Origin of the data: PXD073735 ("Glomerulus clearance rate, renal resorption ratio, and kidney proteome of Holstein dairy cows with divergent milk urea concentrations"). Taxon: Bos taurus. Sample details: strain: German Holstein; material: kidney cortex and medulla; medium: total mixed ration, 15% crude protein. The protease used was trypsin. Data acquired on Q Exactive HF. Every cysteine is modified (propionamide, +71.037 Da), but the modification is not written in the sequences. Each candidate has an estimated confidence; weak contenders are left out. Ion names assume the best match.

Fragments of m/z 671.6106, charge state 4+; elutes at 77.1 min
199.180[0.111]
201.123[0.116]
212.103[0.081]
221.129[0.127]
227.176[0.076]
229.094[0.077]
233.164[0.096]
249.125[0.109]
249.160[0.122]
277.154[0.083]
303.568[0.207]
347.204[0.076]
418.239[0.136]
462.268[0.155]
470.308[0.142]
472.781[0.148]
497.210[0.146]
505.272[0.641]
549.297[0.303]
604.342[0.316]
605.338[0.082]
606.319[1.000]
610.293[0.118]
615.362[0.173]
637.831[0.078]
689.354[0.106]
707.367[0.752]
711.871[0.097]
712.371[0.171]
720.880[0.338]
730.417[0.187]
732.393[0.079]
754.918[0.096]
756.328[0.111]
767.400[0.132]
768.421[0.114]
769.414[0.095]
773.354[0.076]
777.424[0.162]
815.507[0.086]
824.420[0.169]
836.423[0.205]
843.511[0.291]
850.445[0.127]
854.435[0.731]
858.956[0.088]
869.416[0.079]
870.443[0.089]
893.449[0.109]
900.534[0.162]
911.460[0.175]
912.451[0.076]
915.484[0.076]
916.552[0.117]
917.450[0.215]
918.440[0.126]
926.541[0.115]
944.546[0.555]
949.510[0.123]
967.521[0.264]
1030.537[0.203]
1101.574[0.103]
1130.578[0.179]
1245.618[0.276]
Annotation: 462.27 -> y4; 549.30 -> y5; 606.32 -> y6; 707.37 -> y7; 854.44 -> y8; 967.52 -> y9; 1130.58 -> y10; 870.44 -> y16++; 201.12 -> b2; 470.31 -> b4; 730.42 -> b6; 843.51 -> b7; 944.55 -> b8; 472.78 -> b8++; 720.88 -> b13++; 777.42 -> b14++; 858.96 -> b15++; 689.35 -> y7-H2O; 836.42 -> y8-H2O; 949.51 -> y9-H2O; 912.45 -> y17-NH3++; 926.54 -> b8-H2O; 711.87 -> b13-H2O++; 712.37 -> b13-NH3++; 768.42 -> b14-H2O++; 850.45 -> b15-NH3++; 815.51 -> a7; 212.10 -> internal PN; 221.13 -> internal FT-CO; 229.09 -> internal NN; 249.13 -> internal FT; 249.16 -> internal YL-CO; 277.15 -> internal YL; 497.21 -> internal PNNNG; 610.29 -> internal PNNNGL
Putative IDs: {"VTLRPYLTPNNNGLYIFTGSSTVR": "very strong, 99%"}
Modified residues: none | Monoisotopic mass: 2682.4129 Da | Precursor error: +0.1 ppm | Intensity explained: 63% | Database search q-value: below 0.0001 | Organism: Bos taurus | Measured neutral mass: 2682.413 Da